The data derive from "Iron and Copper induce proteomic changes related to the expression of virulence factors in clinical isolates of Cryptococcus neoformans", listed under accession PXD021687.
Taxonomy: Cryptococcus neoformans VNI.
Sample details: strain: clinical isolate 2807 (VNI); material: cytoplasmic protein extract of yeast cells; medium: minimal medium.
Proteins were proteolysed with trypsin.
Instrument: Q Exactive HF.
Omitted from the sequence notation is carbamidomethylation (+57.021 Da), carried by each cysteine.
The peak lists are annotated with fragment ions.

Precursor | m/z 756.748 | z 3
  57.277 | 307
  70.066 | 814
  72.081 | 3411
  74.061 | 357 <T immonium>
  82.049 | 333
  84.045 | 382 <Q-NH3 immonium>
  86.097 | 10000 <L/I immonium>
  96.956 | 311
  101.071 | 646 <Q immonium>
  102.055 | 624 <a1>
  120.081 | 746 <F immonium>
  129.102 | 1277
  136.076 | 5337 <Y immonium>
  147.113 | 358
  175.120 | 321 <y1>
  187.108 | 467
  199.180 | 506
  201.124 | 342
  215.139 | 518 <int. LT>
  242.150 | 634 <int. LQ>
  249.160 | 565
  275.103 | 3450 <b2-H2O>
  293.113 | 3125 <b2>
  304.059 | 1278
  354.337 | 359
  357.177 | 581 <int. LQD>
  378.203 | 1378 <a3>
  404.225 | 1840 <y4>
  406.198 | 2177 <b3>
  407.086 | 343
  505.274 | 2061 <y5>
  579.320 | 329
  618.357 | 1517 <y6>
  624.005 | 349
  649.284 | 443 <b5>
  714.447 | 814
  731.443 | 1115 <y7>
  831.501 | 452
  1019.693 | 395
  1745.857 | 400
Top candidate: [Acetyl]-SYLQDLFGLTGKTALITGATR (0.90)
Modified residues: acetylation on the N-terminus
Elemental formula: C102H166N26O32
Matched intensity: 74%
Protein: 2-deoxy-D-gluconate 3-dehydrogenase (CNAG_00126, J9VD96)
Location: 2-22
Taxon: Cryptococcus neoformans
Observed mass: 2267.222 Da